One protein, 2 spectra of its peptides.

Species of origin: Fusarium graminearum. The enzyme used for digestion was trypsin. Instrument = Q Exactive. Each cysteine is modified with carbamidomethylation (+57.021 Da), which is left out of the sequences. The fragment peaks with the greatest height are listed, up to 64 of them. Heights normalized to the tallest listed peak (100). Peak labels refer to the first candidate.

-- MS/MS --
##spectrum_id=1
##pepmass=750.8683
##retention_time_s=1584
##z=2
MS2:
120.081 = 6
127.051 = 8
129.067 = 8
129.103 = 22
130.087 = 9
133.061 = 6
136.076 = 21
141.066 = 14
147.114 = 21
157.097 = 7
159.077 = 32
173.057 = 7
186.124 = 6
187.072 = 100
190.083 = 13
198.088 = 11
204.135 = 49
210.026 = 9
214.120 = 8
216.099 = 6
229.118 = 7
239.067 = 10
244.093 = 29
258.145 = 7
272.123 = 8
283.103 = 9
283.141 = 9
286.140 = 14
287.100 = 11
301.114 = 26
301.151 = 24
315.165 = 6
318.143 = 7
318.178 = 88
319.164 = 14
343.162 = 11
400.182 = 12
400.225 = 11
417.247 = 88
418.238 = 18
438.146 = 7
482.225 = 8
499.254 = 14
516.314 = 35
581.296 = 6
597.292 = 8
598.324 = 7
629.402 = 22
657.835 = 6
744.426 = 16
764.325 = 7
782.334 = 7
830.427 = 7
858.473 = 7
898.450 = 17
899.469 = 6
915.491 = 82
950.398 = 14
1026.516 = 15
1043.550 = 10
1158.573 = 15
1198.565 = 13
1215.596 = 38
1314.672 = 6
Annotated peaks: 147.114 -> y1, 204.135 -> y2, 318.178 -> y3, 417.247 -> y4, 516.314 -> y5, 629.402 -> y6, 744.426 -> y7, 858.473 -> y8, 915.491 -> y9, 1043.550 -> y10, 1158.573 -> y11, 1215.596 -> y12, 1314.672 -> y13, 657.835 -> y13^2+, 187.072 -> b2, 286.140 -> b3, 343.162 -> b4, 129.103 -> y1-H2O, 130.087 -> y1-NH3, 186.124 -> y2-H2O, 301.151 -> y3-NH3, 1026.516 -> y10-NH3, 1198.565 -> y12-NH3, 159.077 -> a2, 258.145 -> a3, 315.165 -> a4, 157.097 -> VG internal, 173.057 -> GN[+0.9840] internal, 214.120 -> VN internal, 216.099 -> N[+0.9840]Q-CO internal, 229.118 -> EV internal, 244.093 -> N[+0.9840]Q internal, 272.123 -> VGN[+0.9840] internal, 287.100 -> GND internal, 301.114 -> GN[+0.9840]Q internal, 400.182 -> VGN[+0.9840]Q internal
Top candidate: GEVGN[+0.9840]QGNDLVVNGK (99%)

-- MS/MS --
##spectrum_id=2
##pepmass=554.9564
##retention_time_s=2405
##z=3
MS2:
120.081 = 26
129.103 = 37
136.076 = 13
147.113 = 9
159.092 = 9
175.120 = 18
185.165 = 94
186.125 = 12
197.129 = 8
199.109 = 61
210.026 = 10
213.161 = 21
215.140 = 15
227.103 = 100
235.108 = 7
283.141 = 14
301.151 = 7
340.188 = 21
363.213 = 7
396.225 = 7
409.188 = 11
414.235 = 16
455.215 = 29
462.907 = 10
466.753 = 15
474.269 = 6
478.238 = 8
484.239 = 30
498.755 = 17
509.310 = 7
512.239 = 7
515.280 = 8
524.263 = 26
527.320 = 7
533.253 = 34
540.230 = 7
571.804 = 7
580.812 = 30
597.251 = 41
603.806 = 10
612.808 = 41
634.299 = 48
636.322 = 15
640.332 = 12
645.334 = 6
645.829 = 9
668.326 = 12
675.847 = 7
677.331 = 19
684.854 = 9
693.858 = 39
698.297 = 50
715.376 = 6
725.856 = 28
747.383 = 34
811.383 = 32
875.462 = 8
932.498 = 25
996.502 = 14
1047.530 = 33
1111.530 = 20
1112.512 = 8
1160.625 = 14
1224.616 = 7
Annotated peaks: 175.120 -> y1, 409.188 -> y3, 540.230 -> y4, 597.251 -> y5, 698.297 -> y6, 811.383 -> y7, 996.502 -> y9, 498.755 -> y9^2+, 1111.530 -> y10, 1224.616 -> y11, 612.808 -> y11^2+, 677.331 -> y12^2+, 725.856 -> y13^2+, 484.239 -> y13^3+, 213.161 -> b2, 533.253 -> y5-CH4SO, 634.299 -> y6-CH4SO, 747.383 -> y7-CH4SO, 932.498 -> y9-CH4SO, 466.753 -> y9-CH4SO^2+, 1047.530 -> y10-CH4SO, 580.812 -> y11-CH4SO^2+, 603.806 -> y11-H2O^2+, 645.334 -> y12-CH4SO^2+, 668.326 -> y12-H2O^2+, 693.858 -> y13-CH4SO^2+, 185.165 -> a2, 301.151 -> N[+0.9840]GK internal, 340.188 -> IPE internal, 414.235 -> LN[+0.9840]GK internal, 455.215 -> PELN[+0.9840] internal, 512.239 -> PELN[+0.9840]G internal, 640.332 -> PELN[+0.9840]GK internal, 645.829 -> y12-CH4SO^2+ iso1
Top candidate: VIPELN[+0.9840]GKLTGMSM[+15.9949]R (95%)

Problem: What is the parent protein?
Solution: Glyceraldehyde-3-phosphate dehydrogenase (FUG_LOCUS356247, A0A2H3FL45, Gibberella zeae).

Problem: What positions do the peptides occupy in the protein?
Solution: GEVGNQGNDLVVNGK (58-72), VIPELNGKLTGMSMR (220-234).

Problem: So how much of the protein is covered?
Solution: 30 of its 338 residues (9%).